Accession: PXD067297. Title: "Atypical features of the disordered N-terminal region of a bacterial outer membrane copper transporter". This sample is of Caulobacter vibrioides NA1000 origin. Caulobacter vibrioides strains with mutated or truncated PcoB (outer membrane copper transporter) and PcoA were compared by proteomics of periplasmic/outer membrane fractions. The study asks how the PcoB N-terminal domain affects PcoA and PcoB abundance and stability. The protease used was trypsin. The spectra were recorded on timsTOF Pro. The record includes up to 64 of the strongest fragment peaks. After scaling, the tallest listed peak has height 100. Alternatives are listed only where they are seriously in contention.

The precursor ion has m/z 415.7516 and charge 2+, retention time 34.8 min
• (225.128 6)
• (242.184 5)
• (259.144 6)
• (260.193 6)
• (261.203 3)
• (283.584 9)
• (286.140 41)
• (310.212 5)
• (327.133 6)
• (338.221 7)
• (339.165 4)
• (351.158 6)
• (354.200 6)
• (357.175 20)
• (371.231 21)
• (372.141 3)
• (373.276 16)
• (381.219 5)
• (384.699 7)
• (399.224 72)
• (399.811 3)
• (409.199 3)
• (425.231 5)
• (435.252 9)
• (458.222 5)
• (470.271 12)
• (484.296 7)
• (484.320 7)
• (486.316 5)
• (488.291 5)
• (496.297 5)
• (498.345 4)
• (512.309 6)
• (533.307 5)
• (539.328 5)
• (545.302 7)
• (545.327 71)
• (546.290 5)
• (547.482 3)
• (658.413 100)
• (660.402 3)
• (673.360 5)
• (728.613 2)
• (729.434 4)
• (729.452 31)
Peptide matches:
1) TALGDLIK (confidence 99%)
Calculated monoisotopic mass: 829.4909 Da | Matched intensity: 64% | Taxon: Caulobacter vibrioides | Order not shown by the fragments: G4-D5, I7-K8
Assignments: 260.193 y2 | 373.276 y3 | 545.327 y5 | 658.413 y6 | 729.452 y7 | 458.222 b5 | 242.184 y2-H2O | 286.140 internal LGD | 357.175 internal ALGD | 399.224 internal LGDL